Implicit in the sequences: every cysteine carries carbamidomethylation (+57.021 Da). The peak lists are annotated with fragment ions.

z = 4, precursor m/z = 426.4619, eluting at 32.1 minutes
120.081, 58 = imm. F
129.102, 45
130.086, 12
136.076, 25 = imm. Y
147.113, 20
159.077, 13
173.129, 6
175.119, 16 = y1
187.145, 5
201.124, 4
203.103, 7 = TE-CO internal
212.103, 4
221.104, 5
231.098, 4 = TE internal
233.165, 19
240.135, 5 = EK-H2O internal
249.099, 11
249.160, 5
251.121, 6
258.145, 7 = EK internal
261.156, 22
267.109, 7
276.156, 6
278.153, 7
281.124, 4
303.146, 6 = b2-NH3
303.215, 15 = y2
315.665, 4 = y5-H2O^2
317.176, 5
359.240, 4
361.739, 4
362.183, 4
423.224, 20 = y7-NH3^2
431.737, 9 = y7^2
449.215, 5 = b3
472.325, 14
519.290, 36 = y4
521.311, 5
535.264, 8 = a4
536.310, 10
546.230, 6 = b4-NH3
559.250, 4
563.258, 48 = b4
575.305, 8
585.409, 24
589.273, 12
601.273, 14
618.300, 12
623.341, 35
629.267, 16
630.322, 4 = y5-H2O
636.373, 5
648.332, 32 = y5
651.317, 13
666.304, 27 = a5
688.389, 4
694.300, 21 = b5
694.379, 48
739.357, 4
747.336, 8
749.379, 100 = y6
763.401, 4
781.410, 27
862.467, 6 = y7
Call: YRENMFITESEKR
Estimated confidence: 0.99
Alternative assignments: n/a
Theoretical neutral mass: 1701.8145 Da | Precursor error: +2.4 ppm | Bonds covered: 9 of 12 | Precursor neutral mass: 1701.818 Da | Order taken from the database: Y1-E3, S10-E11
Looks chimeric with: ASASLFEK/2 at m/z 426.73, with y1 147.113, b2 159.077, y2 276.156, y4 536.310, y5 623.341, y6 694.379, y7 781.410

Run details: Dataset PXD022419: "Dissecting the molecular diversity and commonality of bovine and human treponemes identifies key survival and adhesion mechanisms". Digestion: trypsin. Instrument: Q Exactive.